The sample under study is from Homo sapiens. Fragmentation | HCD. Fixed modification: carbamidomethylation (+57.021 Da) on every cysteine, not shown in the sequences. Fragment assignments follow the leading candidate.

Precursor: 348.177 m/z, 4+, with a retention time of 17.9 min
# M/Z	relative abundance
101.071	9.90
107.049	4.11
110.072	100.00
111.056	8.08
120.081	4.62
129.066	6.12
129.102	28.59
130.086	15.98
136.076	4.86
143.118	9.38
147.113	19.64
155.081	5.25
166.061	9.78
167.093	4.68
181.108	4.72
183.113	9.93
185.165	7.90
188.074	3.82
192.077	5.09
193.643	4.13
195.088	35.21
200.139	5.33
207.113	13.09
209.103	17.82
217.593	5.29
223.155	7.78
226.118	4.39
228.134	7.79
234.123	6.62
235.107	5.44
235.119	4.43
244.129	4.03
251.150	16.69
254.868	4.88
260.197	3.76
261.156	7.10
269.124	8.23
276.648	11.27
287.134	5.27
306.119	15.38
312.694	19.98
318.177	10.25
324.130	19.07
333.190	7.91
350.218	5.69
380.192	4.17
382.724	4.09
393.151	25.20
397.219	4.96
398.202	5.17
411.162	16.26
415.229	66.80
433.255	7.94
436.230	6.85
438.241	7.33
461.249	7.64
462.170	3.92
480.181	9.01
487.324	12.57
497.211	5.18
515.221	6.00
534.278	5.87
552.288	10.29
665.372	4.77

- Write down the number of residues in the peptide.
  Residues: 13.

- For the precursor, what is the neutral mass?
  (m/z − 1.00728) × 4 = 1388.679 Da.

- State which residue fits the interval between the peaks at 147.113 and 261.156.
  Subtraction gives 114.043, which matches the residue mass of asparagine (N) (114.043).

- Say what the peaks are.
  147.113 -> y1 +K, 261.156 -> y2 +N, 318.177 -> y3 +G, 415.229 -> y4 +P, 552.288 -> y5 +H, 276.648 -> y5++, 665.372 -> y6 +L, 333.190 -> y6++, 382.724 -> y7++ +V, 195.088 -> b2 +HG, 324.130 -> b3 +E, 411.162 -> b4 +S, 129.102 -> y1-H2O, 130.086 -> y1-NH3, 244.129 -> y2-NH3, 397.219 -> y4-H2O, 398.202 -> y4-NH3, 438.241 -> y8-NH3++, 306.119 -> b3-H2O, 393.151 -> b4-H2O, 480.181 -> b5-H2O, 167.093 -> a2, 155.081 -> int. PG, 200.139 -> int. QV-CO, 223.155 -> int. LH-CO, 228.134 -> int. QV, 235.119 -> int. HP, 251.150 -> int. LH, 269.124 -> int. PGN, 350.218 -> int. VLH, 101.071 -> immonium Q, 110.072 -> immonium H

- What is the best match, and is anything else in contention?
  HGESSQVLHPGNK (very strong, 99%)